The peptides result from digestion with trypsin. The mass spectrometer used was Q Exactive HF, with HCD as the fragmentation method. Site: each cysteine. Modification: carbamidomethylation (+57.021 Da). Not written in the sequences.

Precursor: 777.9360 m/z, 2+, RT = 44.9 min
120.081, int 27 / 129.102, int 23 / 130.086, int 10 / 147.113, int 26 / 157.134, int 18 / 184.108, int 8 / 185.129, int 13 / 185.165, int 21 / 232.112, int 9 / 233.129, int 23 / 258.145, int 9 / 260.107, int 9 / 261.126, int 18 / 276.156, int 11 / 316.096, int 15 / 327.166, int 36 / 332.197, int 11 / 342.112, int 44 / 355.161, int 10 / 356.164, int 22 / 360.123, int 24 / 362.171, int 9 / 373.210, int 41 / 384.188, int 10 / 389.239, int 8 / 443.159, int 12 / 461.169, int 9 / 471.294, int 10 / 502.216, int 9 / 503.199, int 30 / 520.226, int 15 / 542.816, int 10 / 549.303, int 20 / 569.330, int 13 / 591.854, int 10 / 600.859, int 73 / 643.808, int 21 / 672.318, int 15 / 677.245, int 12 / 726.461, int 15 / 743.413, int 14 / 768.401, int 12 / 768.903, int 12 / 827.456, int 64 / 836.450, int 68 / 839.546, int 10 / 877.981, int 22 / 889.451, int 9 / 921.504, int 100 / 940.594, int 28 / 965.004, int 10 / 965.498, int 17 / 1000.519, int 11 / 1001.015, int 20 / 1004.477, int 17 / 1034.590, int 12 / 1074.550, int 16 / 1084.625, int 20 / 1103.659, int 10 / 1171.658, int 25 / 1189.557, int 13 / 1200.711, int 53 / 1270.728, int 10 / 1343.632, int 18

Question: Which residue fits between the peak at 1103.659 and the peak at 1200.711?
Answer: The step is 97.052; proline (P) has residue mass 97.053 and matches it.

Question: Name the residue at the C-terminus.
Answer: K (lysine).

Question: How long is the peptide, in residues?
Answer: Length: 15 residues.

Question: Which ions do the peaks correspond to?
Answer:
  147.113 y1 +K
  471.294 y5
  726.461 y7 +VR
  839.546 y8 +I
  940.594 y9 +T
  1103.659 y10 +Y
  1200.711 y11 +P
  600.859 y11++
  355.161 b4
  129.102 y1-H2O
  130.086 y1-NH3
  591.854 y11-H2O++
  327.166 a4

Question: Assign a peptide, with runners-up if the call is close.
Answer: (-17.03)-QSGVPYTIVRPGGLK
Estimated confidence: confident, 99%
Another precursor seems to contribute: IVGPGQDLAYTYMK (2+), giving y7 889.451, y8 1004.477, y10 1189.557, y12 1343.632